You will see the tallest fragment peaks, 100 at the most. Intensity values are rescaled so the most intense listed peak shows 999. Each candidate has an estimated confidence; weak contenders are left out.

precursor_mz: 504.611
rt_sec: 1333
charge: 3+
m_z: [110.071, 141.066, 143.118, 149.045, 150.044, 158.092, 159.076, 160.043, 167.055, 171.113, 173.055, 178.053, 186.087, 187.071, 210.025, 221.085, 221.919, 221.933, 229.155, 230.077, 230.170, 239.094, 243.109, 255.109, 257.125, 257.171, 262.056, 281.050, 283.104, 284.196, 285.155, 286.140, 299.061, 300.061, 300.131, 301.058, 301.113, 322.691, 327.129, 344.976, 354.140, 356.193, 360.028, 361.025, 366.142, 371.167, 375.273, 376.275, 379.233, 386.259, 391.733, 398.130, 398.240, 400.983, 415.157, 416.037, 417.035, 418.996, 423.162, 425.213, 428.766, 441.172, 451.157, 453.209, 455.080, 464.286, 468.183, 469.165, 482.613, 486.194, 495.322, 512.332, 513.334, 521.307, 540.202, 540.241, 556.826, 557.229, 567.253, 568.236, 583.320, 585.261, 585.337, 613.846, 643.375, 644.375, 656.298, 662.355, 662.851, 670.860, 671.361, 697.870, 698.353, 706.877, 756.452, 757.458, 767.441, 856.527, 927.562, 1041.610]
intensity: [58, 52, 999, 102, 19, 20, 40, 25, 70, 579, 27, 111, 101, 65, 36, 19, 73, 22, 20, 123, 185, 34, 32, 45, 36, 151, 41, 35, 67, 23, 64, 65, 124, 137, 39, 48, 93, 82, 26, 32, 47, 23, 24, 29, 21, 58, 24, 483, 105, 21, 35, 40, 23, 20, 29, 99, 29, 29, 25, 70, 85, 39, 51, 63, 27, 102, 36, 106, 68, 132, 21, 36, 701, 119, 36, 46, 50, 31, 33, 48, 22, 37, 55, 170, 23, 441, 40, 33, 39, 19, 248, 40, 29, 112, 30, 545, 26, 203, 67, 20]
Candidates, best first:
* VADGGANAVLMHK[TMT6plex] [99%]
Modified residues: a TMT 6/10/11-plex tag on K13 | Elemental formula: C62[13C]4H111N18[15N]O19S | Explained intensity: 73% | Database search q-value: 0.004 | From protein: 2-amino-3,7-dideoxy-D-threo-hept-6-ulosonate synthase (DQK91_05055, A0A6P1ZNY8) | Position in protein: 47-59 | Residues whose order the peaks leave open: none
Ion assignments: 110.071 (imm H), 143.118 (a2), 158.092 (AN-CO internal), 159.076 (AD-CO internal), 171.113 (b2), 173.055 (DG internal), 186.087 (AN internal), 187.071 (AD internal), 230.077 (DGG internal), 230.170 (intact tag), 243.109 (GAN internal), 257.125 (ANA internal), 257.171 (y2++), 284.196 (AVL internal), 285.155 (NAV internal), 286.140 (b3), 300.131 (GGAN internal), 301.113 (ADGG internal), 322.691 (y3++), 356.193 (ANAV internal), 376.275 (y1), 379.233 (y4++), 398.240 (NAVL internal), 428.766 (y5++), 453.209 (b6-H2O), 464.286 (y6++), 495.322 (y2-H2O), 513.334 (y2), 521.307 (y7++), 556.826 (y8++), 567.253 (b7-H2O), 568.236 (b7-NH3), 585.261 (b7), 585.337 (y9++), 613.846 (y10++), 644.375 (y3), 656.298 (b8), 662.355 (y11-H2O++), 662.851 (y11-NH3++), 671.361 (y11++), 697.870 (y12-H2O++), 706.877 (y12++), 757.458 (y4), 856.527 (y5), 927.562 (y6), 1041.610 (y7)

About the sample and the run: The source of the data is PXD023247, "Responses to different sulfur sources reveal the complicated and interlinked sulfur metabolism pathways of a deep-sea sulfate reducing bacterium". The sample was sourced from Oceanidesulfovibrio marinus. Proteolysis: trypsin. Mass spectrometer: Q Exactive Plus. Fragmentation method: HCD.